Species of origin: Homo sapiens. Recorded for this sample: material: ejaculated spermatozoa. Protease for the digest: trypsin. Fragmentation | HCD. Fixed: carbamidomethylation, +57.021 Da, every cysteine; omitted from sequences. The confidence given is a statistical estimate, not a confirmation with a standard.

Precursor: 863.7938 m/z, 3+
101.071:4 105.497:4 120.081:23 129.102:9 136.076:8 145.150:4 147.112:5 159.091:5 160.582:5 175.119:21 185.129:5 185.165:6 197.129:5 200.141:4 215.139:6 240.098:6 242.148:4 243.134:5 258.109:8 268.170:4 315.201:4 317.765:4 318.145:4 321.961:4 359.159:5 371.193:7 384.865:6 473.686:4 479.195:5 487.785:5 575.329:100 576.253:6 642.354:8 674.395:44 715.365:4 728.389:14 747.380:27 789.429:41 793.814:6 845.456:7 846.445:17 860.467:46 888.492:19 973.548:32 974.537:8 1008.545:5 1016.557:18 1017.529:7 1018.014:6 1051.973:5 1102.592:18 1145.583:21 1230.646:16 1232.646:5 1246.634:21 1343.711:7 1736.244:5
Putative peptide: RAATFEALLEQLTEQVDVPFGVR
How sure: almost certain
Theoretical neutral mass: 2588.3599 Da
Precursor mass error: -0.1 ppm
Share of listed intensity explained: 72%
Bonds covered: 13 of 22
Observed mass: 2588.360 Da
Stretches of unproven order: R1-A7, P19-V22
Ions assigned: {"101.07": "imm. Q", "120.08": "imm. F", "175.12": "y(1)", "185.13": "int AL", "197.13": "int VP", "215.14": "int LT", "240.10": "int EQ-H2O", "242.15": "int QL", "243.13": "int LE", "258.11": "int EQ", "359.16": "int TEQ", "371.19": "int LEQ", "575.33": "y(5)", "674.40": "y(6)", "747.38": "b(7)", "789.43": "y(7)", "860.47": "b(8)", "888.49": "y(8)", "973.55": "b(9)", "1016.56": "y(9)", "1102.59": "b(10)", "1145.58": "y(10)", "1230.65": "b(11)", "1246.63": "y(11)", "1343.71": "b(12)"}